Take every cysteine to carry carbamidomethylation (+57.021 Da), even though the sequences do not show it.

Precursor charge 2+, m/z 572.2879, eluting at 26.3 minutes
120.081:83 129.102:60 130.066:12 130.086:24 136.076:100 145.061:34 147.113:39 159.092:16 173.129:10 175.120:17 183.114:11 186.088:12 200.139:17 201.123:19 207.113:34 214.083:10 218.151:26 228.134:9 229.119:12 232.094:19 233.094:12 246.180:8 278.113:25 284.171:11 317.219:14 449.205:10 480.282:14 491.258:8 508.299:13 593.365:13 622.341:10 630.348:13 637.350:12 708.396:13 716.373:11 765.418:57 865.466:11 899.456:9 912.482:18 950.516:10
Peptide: SGSFGDIYVAK (prob. 99%)
PTMs: none
Molecular formula: C52H78N12O17
Share of listed intensity explained: 69%
Measured neutral mass: 1142.561 Da
Cleavage: one end was not made by the enzyme
Peak annotations:
136.076	Imm-Y
120.081	Imm-F
129.102	y1-H2O
765.418	y7
147.113	y1
145.061	b2
218.151	y2
130.086	y1-NH3
201.123	y2-NH3
232.094	b3
912.482	y8
200.139	y2-H2O
317.219	y3
480.282	y4
593.365	y5
708.396	y6
229.119	internal DI
214.083	b3-H2O
449.205	internal GDIY
491.258	y9-H2O 2+

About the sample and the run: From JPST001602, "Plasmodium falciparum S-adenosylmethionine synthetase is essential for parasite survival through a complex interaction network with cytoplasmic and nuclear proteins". The sample: organism: Plasmodium falciparum; strain: NF54; extract: streptavidin pull-down of biotinylated proteins; method: nanoLC-MS/MS Orbitrap Exploris 480 DDA positive mode. Digestion enzyme: trypsin. Fragmentation method: HCD.